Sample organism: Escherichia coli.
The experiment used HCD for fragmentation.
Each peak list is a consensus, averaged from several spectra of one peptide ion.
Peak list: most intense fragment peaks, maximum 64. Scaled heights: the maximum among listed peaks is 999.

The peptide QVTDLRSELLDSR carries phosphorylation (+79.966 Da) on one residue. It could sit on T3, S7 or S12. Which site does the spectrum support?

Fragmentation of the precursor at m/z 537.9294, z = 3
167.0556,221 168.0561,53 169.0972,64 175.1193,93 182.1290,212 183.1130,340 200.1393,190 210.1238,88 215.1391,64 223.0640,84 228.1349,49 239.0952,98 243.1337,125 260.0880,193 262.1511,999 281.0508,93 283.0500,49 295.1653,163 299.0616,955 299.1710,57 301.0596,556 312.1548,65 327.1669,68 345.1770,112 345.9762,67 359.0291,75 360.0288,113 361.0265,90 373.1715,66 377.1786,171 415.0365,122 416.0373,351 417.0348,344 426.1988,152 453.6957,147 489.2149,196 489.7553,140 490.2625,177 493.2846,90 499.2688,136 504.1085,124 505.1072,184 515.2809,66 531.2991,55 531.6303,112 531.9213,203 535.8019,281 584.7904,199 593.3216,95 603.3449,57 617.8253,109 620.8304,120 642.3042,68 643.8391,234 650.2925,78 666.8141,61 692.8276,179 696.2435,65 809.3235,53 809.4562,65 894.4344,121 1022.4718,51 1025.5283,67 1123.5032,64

y9^2 at 584.7904 and y10^2 at 642.3042 can be matched with the modification on S7, but not with it on T3. A fit to y2 at 262.1511, y3 at 377.1786 and y4 at 490.2625 is obtained with S7 and not with S12. It is on S7, making the peptide QVTDLRS(ph)ELLDSR.

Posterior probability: 99%
Explained peaks: 175.1193 = y1, 200.1393 = a2, 210.1238 = b2-18, 228.1349 = b2, 262.1511 = y2, 312.1548 = b3-17, 377.1786 = y3, 426.1988 = b4-18, 490.2625 = y4, 531.9213 = prec-18^3, 535.8019 = y9-98^2, 584.7904 = y9^2, 593.3216 = y10-98^2, 603.3449 = y5, 642.3042 = y10^2, 643.8391 = y11-98^2, 666.8141 = b11-18^2, 692.8276 = y11^2